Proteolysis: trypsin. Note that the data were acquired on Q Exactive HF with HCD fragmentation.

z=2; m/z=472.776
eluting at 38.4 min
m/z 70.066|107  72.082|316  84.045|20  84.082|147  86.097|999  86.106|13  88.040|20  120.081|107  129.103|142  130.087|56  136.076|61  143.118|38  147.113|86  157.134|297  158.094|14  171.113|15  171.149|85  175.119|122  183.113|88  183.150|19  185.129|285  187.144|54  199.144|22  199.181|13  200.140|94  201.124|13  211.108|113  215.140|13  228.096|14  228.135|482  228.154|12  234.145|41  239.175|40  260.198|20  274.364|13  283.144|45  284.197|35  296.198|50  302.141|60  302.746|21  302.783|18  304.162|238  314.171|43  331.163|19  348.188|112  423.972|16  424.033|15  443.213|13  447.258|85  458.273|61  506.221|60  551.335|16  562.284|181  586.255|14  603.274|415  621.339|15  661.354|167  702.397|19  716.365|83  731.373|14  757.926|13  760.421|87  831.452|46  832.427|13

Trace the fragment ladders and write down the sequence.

At charge 2+, a precursor m/z of 472.776 gives a neutral mass of 943.537 Da.

In the y series, reading runs from the C-terminus and begins at water plus a proton (19.018):
y1 147.113: +128.095 = K
y2 234.145: +87.032 = S
y3 348.188: +114.043 = N
y4 447.258: +99.070 = V
y5 562.284: +115.026 = D
y6 661.354: +99.070 = V
y7 760.421: +99.067 = V
y8 831.452: +71.031 = A
The last y ion falls 113.09 short of MH+, which corresponds to L/I

For the b series, read from the N-terminus and start from a proton (1.007):
b2 185.129: +184.122 = a mass that would fit A + L/I
b3 284.197: +99.068 = V

It matches LAVVDVNSK, which is 943.534 Da by calculation. The ladders do not distinguish L from I.

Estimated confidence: almost certain, 99%
Peak identities: 147.113 y1 | 234.145 y2 | 348.188 y3 | 447.258 y4 | 562.284 y5 | 661.354 y6 | 760.421 y7 | 831.452 y8 | 185.129 b2 | 284.197 b3 | 129.103 y1-H2O | 130.087 y1-NH3 | 331.163 y3-NH3 | 157.134 a2 | 143.118 internal AV-CO | 171.113 internal AV | 171.149 internal VV-CO | 199.144 internal VV | 314.171 internal VVD | 72.082 immonium V | 84.082 immonium K-NH3 | 86.097 immonium L/I | 88.040 immonium D